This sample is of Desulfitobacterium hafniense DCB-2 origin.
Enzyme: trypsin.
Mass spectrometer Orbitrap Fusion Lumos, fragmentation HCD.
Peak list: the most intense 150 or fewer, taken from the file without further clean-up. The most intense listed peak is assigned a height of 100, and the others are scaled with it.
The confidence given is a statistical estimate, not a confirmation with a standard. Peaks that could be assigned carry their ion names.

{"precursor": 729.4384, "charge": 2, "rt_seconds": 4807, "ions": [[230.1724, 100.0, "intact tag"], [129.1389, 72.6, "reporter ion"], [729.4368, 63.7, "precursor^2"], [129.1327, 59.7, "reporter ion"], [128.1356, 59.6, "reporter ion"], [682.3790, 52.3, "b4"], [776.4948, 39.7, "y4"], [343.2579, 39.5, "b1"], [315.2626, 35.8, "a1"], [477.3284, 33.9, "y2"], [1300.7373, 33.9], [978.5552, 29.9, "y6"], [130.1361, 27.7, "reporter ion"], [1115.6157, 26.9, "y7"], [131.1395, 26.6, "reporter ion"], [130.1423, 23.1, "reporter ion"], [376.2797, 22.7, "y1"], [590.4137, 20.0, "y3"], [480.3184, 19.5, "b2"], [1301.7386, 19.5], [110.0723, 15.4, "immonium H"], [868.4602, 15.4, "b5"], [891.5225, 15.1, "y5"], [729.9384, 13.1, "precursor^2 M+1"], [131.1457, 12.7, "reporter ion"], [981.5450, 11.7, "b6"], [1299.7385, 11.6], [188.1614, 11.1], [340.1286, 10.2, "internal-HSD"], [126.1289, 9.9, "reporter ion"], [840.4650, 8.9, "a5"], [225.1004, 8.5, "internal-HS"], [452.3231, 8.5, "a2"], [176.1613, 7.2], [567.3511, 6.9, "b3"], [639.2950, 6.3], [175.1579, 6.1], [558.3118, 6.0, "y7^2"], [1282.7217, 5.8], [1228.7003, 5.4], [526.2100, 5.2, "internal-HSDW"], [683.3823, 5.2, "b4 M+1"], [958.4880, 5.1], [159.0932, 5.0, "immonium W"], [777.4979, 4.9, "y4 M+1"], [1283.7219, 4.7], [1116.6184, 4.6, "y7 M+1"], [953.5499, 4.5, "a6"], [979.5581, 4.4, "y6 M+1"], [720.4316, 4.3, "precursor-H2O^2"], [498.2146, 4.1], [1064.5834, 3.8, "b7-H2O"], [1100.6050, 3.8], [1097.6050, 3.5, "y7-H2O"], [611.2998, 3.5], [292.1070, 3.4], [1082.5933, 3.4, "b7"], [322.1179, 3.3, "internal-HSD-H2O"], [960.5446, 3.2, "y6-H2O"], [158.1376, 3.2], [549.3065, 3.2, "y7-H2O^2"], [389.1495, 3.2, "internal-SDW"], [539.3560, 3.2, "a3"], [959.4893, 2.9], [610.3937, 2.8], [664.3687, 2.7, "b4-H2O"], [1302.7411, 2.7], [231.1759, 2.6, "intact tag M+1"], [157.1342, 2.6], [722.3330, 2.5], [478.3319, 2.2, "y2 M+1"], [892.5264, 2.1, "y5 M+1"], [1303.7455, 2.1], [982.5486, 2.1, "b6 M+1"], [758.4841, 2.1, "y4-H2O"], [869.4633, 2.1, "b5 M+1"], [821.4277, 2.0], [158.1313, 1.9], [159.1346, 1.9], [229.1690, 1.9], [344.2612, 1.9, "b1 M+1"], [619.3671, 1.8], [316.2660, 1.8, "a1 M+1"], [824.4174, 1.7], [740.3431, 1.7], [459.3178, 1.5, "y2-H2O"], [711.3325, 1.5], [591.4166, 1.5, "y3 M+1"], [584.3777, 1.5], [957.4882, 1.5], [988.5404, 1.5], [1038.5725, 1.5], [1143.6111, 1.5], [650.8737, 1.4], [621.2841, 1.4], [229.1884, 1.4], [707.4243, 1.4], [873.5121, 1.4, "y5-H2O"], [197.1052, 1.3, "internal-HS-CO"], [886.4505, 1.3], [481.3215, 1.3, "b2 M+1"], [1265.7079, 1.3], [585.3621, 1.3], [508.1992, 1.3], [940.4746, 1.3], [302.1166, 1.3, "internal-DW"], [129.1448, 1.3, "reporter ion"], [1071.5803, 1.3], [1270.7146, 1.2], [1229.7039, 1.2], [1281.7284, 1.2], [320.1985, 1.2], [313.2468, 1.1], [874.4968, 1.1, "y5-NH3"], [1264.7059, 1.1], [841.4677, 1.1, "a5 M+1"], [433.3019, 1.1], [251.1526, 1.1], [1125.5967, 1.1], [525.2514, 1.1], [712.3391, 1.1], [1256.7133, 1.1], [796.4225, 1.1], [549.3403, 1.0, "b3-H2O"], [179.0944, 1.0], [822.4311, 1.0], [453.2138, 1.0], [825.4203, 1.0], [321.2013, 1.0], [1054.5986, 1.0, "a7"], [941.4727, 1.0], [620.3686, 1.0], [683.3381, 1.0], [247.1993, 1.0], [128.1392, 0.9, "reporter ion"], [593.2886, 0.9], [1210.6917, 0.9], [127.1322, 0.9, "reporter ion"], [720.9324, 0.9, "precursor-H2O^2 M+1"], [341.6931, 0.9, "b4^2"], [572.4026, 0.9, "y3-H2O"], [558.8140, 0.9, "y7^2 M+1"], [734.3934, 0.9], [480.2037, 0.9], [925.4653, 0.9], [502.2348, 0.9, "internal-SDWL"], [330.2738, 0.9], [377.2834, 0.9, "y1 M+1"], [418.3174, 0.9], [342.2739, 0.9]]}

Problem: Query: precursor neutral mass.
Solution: Using (m/z − 1.00728) × 2, the mass is 1456.862 Da.

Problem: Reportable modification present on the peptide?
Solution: Yes, the peptide is modified: a TMT 6/10/11-plex tag on the N-terminus and a TMT 6/10/11-plex tag on K8.

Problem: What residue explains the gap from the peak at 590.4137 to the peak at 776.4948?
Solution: Peak-to-peak difference 186.0811; matches tryptophan (W), residue mass 186.0793.

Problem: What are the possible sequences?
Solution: (tmt)-IHSDWLTK(tmt) (very strong, 99%)

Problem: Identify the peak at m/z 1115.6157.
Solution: The peak at m/z 1115.6157 is y7: the last 7 residues (HSDWLTK), charge 1+.